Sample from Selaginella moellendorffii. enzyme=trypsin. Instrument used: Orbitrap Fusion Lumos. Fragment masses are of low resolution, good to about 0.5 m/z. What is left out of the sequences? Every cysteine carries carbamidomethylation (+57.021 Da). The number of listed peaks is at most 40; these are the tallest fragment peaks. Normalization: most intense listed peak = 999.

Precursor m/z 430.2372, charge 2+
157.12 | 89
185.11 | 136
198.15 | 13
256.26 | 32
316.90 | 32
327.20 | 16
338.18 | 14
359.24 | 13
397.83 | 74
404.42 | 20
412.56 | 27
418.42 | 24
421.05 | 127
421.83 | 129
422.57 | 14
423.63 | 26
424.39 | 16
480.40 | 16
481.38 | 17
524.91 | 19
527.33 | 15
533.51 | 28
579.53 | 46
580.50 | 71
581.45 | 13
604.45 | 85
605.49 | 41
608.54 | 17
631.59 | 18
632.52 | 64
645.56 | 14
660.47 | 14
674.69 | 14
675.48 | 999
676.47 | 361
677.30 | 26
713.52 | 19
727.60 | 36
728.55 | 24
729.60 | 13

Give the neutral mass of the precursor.
Neutral mass: 858.460 Da; formula: (m/z − 1.00728) × 2.

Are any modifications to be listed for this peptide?
No, nothing to report.

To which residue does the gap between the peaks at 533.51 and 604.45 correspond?
The interval measures 70.94 and matches alanine (A), residue mass 71.04.

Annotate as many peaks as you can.
y3 = 404.42 | y4 = 533.51 | y5 = 604.45 | y6 = 675.48 | b2 = 185.11 | b3 = 256.26 | b7 = 713.52 | a2 = 157.12 | precursor-H2O 2+ = 421.05 | y5 isotope = 605.49 | y6 isotope = 676.47

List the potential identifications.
{"AIAAEAWK": 0.99}

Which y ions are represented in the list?
y3, y4, y5 and y6.